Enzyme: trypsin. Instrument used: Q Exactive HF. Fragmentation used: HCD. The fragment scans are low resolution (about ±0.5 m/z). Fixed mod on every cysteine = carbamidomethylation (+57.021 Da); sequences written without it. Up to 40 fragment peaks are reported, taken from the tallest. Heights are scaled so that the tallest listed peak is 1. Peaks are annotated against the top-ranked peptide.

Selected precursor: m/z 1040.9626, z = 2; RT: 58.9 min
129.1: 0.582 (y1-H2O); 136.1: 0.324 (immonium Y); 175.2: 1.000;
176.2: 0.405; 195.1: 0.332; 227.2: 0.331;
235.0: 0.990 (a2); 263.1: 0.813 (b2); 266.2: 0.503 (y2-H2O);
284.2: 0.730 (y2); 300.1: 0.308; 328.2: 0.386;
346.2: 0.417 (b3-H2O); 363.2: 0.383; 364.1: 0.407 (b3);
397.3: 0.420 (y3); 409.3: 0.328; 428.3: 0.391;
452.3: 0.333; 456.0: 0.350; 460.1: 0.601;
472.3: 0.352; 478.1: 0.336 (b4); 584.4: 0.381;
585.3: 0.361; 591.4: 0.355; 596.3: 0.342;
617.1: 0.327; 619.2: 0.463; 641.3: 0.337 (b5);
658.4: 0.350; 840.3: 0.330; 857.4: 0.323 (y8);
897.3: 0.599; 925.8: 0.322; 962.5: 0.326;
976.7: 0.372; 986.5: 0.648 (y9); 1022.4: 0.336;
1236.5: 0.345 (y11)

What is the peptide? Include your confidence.
DFTNYFGHLEGCGADLHK
Conf.: high
Other contenders: -

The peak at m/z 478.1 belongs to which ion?
The m/z 478.1 peak is b4, meaning the first 4 residues (DFTN), charge 1+.